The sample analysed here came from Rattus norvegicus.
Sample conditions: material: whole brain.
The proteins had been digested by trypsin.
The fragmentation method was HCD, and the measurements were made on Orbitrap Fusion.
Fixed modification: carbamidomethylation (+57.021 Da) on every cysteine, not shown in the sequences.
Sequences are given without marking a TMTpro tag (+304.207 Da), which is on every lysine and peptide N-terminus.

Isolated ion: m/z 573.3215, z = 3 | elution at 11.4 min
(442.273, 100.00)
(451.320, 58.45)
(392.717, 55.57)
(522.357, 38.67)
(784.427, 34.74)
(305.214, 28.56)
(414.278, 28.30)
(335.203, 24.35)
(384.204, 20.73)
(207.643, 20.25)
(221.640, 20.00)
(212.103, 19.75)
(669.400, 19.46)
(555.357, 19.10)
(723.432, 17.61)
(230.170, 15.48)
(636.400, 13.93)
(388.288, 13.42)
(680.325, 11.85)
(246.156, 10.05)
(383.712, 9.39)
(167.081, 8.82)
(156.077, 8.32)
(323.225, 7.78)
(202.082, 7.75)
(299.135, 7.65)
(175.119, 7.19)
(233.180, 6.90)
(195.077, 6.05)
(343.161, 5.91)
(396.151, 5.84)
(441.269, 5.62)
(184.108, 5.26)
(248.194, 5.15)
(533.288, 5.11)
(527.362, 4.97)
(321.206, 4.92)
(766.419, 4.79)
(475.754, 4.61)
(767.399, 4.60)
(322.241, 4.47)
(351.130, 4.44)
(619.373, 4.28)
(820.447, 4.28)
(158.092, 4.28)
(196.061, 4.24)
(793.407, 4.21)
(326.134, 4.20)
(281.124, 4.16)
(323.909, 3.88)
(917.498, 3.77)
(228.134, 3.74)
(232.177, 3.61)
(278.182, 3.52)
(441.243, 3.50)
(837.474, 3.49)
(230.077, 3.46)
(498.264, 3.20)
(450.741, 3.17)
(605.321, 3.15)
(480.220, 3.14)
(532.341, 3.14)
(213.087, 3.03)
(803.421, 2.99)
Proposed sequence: HLNDPNSNAK - 0.99
Theoretical neutral mass: 1716.9404 Da
Precursor error: +1.3 ppm
Explained intensity: 75%
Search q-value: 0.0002
Neutral mass: 1716.943 Da
Order not fixed by the main ion series: none
Peaks accounted for:
mz,ion
451.320,y1
522.357,y2
636.400,y3
723.432,y4
837.474,y5
442.273,b1
221.640,b1²⁺
555.357,b2
278.182,b2²⁺
669.400,b3
335.203,b3²⁺
784.427,b4
392.717,b4²⁺
441.243,b5²⁺
498.264,b6²⁺
619.373,y3-NH3
820.447,y5-NH3
917.498,y6-NH3
766.419,b4-H2O
767.399,b4-NH3
383.712,b4-H2O²⁺
384.204,b4-NH3²⁺
414.278,a1
527.362,a2
184.108,int. PN-CO
202.082,int. NS
212.103,int. PN
213.087,int. DP
228.134,int. LN
230.077,int. ND
281.124,int. PNS-H2O
299.135,int. PNS
343.161,int. LND
305.214,whole tag